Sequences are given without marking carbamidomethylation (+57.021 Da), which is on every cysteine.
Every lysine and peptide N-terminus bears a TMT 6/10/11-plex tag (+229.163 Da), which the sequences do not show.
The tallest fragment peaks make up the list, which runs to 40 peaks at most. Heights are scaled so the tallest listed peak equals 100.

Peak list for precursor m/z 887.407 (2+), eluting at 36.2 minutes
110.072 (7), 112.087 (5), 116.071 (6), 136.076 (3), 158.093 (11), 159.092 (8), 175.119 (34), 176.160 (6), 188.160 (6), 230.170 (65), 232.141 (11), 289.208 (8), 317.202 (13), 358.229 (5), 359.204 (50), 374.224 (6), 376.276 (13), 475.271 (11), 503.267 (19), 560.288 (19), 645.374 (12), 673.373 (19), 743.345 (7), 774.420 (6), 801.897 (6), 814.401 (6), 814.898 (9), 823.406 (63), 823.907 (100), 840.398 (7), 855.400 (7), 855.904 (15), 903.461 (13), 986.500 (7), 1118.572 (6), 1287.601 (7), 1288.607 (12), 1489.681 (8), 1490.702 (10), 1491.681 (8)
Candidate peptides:
  SGEGITEM(ox)WDTM(ox)R	0.98
Mods: oxidation on M8 and oxidation on M12; Elemental formula: C70[13C]4H117N18[15N]O27S2; Calculated mass: 1772.7912 Da; Bond coverage: 8 of 12; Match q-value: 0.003; Source protein: Methylmalonic aciduria type A homolog, mitochondrial (Mmaa, Q8C7H1); Position in protein: 328-340; Precursor neutral mass: 1772.799 Da; Order taken from the database: M8-M12
Annotation:
  112.087 Imm-R-NH3
  158.093 y1-NH3
  159.092 Imm-W
  175.119 y1
  230.170 cleaved tag
  289.208 a1
  317.202 b1
  359.204 y3-CH4SO
  374.224 b2
  475.271 a3
  503.267 b3
  560.288 b4
  645.374 a5
  673.373 b5
  774.420 b6
  855.400 prec-CH4SO^2
  855.904 prec-CH4SO^2 13C
  903.461 b7
  986.500 b8-CH4SO
  1287.601 b10-CH4SO

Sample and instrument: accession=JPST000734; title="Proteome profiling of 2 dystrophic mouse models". Biological source: Mus musculus. Digestion was done with trypsin. MS/MS on Q Exactive, fragmentation by HCD.